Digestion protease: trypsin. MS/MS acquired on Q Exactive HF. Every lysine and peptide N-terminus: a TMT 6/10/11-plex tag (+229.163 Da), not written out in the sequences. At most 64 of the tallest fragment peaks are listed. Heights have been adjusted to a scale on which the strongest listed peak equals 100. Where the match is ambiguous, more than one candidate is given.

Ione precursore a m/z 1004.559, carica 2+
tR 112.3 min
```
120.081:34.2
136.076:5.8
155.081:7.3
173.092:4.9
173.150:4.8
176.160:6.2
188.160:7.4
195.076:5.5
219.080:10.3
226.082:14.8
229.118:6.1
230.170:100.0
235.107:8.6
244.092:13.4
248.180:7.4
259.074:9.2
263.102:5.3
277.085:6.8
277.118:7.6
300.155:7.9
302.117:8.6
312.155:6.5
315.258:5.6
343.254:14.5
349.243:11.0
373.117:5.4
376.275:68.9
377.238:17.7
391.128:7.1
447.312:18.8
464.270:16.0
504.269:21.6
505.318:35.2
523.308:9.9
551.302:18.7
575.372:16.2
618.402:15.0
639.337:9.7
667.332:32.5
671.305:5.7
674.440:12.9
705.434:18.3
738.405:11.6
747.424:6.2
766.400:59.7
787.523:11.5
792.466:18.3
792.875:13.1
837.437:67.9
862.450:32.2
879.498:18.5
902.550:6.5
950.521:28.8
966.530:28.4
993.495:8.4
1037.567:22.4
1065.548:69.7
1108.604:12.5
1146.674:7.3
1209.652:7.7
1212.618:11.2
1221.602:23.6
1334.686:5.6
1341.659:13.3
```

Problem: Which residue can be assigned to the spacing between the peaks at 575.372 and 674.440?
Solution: Gap 99.068: valine (V), residue mass 99.068.

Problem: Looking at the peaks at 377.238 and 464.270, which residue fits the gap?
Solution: It works out to 87.032, which fits serine (S) (residue mass 87.032).

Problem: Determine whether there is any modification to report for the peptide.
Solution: Nope.

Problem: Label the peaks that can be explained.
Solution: [(376.275, "y1+ +K"), (447.312, "y2+ +A"), (575.372, "y3+ +Q"), (674.440, "y4+ +V"), (787.523, "y5+ +I"), (902.550, "y6+ +D"), (1146.674, "y8+ +ML"), (377.238, "b1+ +F"), (464.270, "b2+ +S"), (551.302, "b3+ +S"), (747.424, "b5+ +PV"), (862.450, "b6+ +D"), (993.495, "b7+ +M"), (1221.602, "b9+ +LD"), (1334.686, "b10+ +I"), (349.243, "a1+"), (523.308, "a3+"), (312.155, "internal PVD"), (671.305, "internal PVDMLD"), (120.081, "Imm-F"), (230.170, "cleaved tag")]

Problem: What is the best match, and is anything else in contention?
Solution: FSSPVDMLDIVQAK - confident

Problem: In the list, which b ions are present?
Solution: b1, b2, b3, b5, b6, b7, b9 and b10.